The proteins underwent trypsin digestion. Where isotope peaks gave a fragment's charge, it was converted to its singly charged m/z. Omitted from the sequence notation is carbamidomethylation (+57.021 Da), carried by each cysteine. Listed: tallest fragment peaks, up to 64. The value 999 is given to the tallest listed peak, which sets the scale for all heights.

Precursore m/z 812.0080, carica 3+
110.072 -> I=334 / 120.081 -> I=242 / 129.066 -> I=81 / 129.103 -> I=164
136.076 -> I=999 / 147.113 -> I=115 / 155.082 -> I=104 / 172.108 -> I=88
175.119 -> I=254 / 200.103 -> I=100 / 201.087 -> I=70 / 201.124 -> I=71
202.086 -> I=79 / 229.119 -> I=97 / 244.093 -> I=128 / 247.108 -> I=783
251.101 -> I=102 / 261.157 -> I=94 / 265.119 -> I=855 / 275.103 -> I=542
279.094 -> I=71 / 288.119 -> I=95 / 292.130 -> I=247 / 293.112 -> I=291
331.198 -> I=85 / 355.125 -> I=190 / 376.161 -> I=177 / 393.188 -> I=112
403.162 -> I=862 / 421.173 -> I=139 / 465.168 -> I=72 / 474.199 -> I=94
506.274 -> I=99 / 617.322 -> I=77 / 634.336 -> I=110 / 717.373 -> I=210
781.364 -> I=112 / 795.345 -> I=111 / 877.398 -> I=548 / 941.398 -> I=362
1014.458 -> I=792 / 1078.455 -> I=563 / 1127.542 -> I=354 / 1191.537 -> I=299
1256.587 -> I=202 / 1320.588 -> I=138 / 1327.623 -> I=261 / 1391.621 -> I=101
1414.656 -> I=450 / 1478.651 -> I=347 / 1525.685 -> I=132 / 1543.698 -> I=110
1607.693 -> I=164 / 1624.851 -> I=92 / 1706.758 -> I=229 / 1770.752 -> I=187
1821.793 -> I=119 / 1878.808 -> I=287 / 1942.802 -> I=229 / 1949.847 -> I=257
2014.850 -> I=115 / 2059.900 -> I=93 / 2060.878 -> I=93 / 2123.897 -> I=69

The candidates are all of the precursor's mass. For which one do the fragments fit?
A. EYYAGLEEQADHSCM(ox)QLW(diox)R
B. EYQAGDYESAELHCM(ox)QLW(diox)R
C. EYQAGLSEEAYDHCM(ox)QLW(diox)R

It is B, EYQAGDYESAELHCM(ox)QLW(diox)R.

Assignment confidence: 0.90
Explained peaks: immonium Y = 136.076, b3-H2O = 403.162, a2 = 265.119, y7-CH4SO = 1014.458, y7 = 1078.455, y6-CH4SO = 877.398, b2-H2O = 275.103, y11-CH4SO = 1414.656, y6 = 941.398, y8-CH4SO = 1127.542, y11 = 1478.651, immonium H = 110.072, y8 = 1191.537, b2 = 293.112, y15-CH4SO = 1878.808, y10-CH4SO = 1327.623, y16-CH4SO = 1949.847, y1 = 175.119, internal YQ = 292.130, y15 = 1942.802, y13-CH4SO = 1706.758, y5-CH4SO = 717.373, y9-CH4SO = 1256.587, y13 = 1770.752, y2-NH3 = 376.161, y12 = 1607.693, b3 = 421.173, y9 = 1320.588, internal AGD = 244.093, y14-CH4SO = 1821.793, y2 = 393.188, y5 = 781.364, y12-H2O^2+ = 795.345, y4 = 634.336, y12-CH4SO = 1543.698, y10 = 1391.621, internal QA = 200.103, y3 = 506.274, internal ESA = 288.119, b4-H2O = 474.199, internal QA-CO = 172.108, internal AG = 129.066, internal AE = 201.087, y17-H2O = 2123.897